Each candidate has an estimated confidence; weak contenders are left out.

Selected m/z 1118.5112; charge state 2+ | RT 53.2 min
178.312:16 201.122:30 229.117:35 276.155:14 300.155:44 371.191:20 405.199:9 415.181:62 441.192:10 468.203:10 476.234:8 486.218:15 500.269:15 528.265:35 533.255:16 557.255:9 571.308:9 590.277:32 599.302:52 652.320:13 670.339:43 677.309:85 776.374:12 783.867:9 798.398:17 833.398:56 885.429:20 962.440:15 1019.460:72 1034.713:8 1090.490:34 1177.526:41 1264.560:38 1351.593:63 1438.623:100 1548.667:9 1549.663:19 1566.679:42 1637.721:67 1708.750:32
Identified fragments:
mz,ion
276.155,y2 +EK
405.199,y3 +E
476.234,y4 +A
533.255,y5 +G
590.277,y6 +G
677.309,y7 +S
776.374,y8 +V
833.398,y9 +G
962.440,y10 +E
1019.460,y11 +G
1090.490,y12 +A
1177.526,y13 +S
1264.560,y14 +S
1351.593,y15 +S
1438.623,y16 +S
1566.679,y17 +Q
1637.721,y18 +A
1708.750,y19 +A
229.117,b2 +DL
300.155,b3 +A
415.181,b4 +D
528.265,b5 +L
599.302,b6 +A
670.339,b7 +A
798.398,b8 +Q
885.429,b9 +S
1548.667,y17-18
1549.663,y17-17
201.122,a2
500.269,a5
571.308,a6
371.191,int ADLA
Proposed sequence: DLADLAAQSSSSAGEGVSGGAEEK
Probability: 99%
Also possible: nothing close
PTMs: none; Theoretical neutral mass: 2235.0139 Da; Precursor error: -2.7 ppm; Protein match: BAG domain-containing protein (AAT19DRAFT_13298, A0A2T0AE40); Protein positions: 224-247; Taxon: Rhodotorula toruloides; Neutral mass: 2235.008 Da

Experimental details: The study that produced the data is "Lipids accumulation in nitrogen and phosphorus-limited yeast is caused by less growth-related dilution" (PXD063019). The study's record names Yarrowia lipolytica and Rhodotorula toruloides. The study tests whether lipid accumulation in nitrogen- or phosphorus-limited oleaginous yeasts comes from higher lipid biosynthetic flux or from less dilution by growth, using 13C-glucose tracing and quantitative proteomics in Rhodotorula toruloides and Yarrowia lipolytica. These runs are label-free, absolute-quantification proteomics of R. toruloides lysate spiked with the UPS2 standard and fractionated by reverse-phase HPLC. Digestion of the proteins employed trypsin. Fragmentation technique: HCD.